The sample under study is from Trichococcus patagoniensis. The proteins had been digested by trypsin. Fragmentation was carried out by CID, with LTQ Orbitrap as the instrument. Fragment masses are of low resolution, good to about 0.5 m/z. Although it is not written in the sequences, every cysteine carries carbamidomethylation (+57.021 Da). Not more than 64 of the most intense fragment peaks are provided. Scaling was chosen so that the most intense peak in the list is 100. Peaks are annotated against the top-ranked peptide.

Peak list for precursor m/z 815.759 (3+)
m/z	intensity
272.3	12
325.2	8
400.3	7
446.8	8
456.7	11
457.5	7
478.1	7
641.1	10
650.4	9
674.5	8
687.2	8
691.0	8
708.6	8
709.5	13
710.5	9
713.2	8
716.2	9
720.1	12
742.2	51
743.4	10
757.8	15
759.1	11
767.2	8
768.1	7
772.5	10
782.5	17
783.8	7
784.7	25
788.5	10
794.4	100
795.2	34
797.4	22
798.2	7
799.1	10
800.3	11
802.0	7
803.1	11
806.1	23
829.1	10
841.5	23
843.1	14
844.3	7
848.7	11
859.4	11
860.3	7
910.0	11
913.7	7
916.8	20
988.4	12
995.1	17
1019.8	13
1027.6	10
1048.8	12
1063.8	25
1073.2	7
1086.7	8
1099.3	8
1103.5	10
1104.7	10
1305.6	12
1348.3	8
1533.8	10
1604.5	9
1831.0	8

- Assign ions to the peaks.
  272.3 → y2
400.3 → y3
641.1 → y6
742.2 → y7
456.7 → y9 2+
1027.6 → y10
859.4 → y16 2+
1831.0 → y17
995.1 → y19 2+
1063.8 → y20 2+
1099.3 → y21 2+
988.4 → b9
1103.5 → b10
1305.6 → b12
1533.8 → b14
767.2 → b14 2+
757.8 → b22 3+
709.5 → y20 3+ or b13 2+
803.1 → y15 2+ or b15 2+
841.5 → y8 or b8
1604.5 → b15 or y15
743.4 → y7 13C

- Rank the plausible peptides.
  - M[Oxidation]TAHGTILFDSDLDAVTGALKPR (prob. 99%)

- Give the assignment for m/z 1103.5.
  You are looking at b10 at m/z 1103.5, which corresponds to the first 10 residues (MTAHGTILFD), charge 1+.

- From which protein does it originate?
  lipoate--protein ligase (C8U37_10170, A0A2T5IQX7), residues 145 to 167.

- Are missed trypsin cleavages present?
  Count: 0.

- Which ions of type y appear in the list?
  y2, y3, y6, y7, y9, y10, y16, y17, y19, y20 and y21.